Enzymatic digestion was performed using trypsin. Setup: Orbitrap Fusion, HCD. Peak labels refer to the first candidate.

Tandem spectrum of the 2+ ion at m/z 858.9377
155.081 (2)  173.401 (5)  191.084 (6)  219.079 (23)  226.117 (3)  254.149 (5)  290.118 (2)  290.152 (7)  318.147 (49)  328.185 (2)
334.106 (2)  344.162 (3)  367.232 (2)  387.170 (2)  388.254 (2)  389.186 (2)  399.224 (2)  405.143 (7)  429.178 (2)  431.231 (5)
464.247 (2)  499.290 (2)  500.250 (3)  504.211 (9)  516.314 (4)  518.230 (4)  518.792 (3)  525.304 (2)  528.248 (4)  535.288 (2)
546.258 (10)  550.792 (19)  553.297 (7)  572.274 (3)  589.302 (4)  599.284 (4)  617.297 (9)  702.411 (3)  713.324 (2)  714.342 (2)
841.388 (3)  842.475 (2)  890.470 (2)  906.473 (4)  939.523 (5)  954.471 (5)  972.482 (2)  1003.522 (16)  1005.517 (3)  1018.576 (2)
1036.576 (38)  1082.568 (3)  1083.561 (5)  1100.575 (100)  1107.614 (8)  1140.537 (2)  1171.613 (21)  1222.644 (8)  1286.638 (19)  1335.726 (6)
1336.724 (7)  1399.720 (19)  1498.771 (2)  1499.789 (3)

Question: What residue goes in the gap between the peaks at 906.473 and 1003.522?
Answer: With a residue mass of 97.053, proline (P) matches the gap of 97.049.

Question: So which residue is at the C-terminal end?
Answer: K = lysine.

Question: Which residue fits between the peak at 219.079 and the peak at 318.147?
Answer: A gap of 99.068 fits valine (V), residue mass 99.068.

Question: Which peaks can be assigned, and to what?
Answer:
y3 +QIK	388.254
y4 +Q	516.314
y6 +SV	702.411
y8 +GM[Oxidation]	906.473
y9 +P	1003.522
y10 +P	1100.575
y10++	550.792
y11 +A	1171.613
y12 +D	1286.638
y13 +L	1399.720
b2 +M[Oxidation]A	219.079
b3 +V	318.147
b4 +L	431.231
b5 +D	546.258
b6 +A	617.297
b7 +P	714.342
y4-NH3	499.290
y8-CH4SO	842.475
y9-CH4SO	939.523
y10-CH4SO	1036.576
y10-H2O	1082.568
y10-CH4SO++	518.792
y11-CH4SO	1107.614
y12-CH4SO	1222.644
y13-CH4SO	1335.726
b2-CH4SO	155.081
b3-CH4SO	254.149
b4-CH4SO	367.232
b5-H2O	528.248
b6-CH4SO	553.297
b6-H2O	599.284
a2	191.084
a3	290.152
a6	589.302
int VLD	328.185
int AVLD	399.224
y13-CH4SO M+1	1336.724

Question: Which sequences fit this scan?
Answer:
#1 M[Oxidation]AVLDAPPGM[Oxidation]SVQQIK - very strong

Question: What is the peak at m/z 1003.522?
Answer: m/z 1003.522 is labelled y9, which refers to the last 9 residues (PGMSVQQIK), charge 1+.

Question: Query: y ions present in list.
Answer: y3, y4, y6, y8, y9, y10, y11, y12 and y13.

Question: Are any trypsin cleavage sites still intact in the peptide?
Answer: The peptide contains none.